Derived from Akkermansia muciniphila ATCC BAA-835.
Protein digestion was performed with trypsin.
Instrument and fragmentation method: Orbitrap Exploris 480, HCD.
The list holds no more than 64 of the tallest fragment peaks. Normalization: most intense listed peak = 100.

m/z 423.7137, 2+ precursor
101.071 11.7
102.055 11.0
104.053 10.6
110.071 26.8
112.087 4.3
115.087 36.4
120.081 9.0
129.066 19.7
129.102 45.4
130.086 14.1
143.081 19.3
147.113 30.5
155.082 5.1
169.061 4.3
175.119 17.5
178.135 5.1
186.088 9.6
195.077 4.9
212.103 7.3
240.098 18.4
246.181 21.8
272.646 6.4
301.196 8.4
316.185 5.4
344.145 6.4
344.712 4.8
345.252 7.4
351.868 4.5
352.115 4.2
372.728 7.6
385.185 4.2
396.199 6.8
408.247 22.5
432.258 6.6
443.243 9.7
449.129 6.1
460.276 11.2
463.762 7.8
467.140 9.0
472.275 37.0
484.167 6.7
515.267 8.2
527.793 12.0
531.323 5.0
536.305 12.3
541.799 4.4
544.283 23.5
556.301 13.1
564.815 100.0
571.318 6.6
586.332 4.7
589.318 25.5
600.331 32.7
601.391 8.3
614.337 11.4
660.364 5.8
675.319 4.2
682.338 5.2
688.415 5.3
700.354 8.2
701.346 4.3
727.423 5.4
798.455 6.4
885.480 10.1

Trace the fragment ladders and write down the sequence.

The precursor ion at m/z 423.7137 carries charge 2+, so its neutral mass is 845.413 Da.

y ladder as read from the C-terminus, with water plus a proton (19.018) as the base:
y1 147.113: +128.095 = K
y2 246.181: +99.068 = V
y3 345.252: +99.071 = V
y4 460.276: +115.024 = D
y5 589.318: +129.042 = E
What is left from the last y ion to MH+: 257.10 = a gap that may be A + W, or E + Q (this step gives no order)

Putting the steps together: [257.10]EDVVK. This is not a full sequence.

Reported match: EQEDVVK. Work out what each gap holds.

The gap of 257.10 is EQ, calculated 257.101.
The peptide's calculated mass is 845.413 Da.

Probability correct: 0.99
Fragment matches:
y1: 147.113
y2: 246.181
y3: 345.252
y4: 460.276
y5: 589.318
y1-H2O: 129.102
y1-NH3: 130.086
y6-NH3: 700.354
b2-H2O: 240.098
b4-H2O: 484.167
a1: 102.055
internal EDV: 344.145
Imm-Q: 101.071
Further peaks fit a co-eluting peptide: M[+15.9949]KTFSAKPQEVERK, charge 4, m/z 424.48; its peaks: y3 432.258, y4 531.323, y5 660.364, y7 885.480